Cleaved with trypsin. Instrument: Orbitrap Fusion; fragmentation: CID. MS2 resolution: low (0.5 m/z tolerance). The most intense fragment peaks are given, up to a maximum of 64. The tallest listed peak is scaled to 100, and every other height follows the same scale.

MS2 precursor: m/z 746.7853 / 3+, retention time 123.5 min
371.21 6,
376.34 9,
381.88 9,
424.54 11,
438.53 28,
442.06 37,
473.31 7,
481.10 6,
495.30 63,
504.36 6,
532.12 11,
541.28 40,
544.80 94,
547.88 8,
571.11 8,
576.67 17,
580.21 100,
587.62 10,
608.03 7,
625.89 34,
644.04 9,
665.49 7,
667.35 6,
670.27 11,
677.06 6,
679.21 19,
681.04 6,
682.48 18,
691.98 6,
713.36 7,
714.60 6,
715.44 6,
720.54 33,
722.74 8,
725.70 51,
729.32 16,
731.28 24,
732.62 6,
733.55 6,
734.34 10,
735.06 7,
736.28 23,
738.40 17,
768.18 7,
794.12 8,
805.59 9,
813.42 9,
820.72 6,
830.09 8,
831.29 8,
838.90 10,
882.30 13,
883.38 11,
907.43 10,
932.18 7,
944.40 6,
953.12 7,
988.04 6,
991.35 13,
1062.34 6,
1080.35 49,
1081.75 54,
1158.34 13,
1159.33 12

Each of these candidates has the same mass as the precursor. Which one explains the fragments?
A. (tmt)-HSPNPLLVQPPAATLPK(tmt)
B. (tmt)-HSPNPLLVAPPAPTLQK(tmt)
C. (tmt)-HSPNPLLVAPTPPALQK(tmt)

Answer: C
Ion matches (b and y): 12 for A, 15 for B and 17 for C.

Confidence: 0.99
Fragment annotation: 882.30 y6, 1080.35 y8, 541.28 y8++, 576.67 y9++, 625.89 y10++, 682.48 y11++, 544.80 b8++, 1158.34 b9, 580.21 b9++, 679.21 b11++, 768.18 y5-NH3, 1159.33 b9 M+1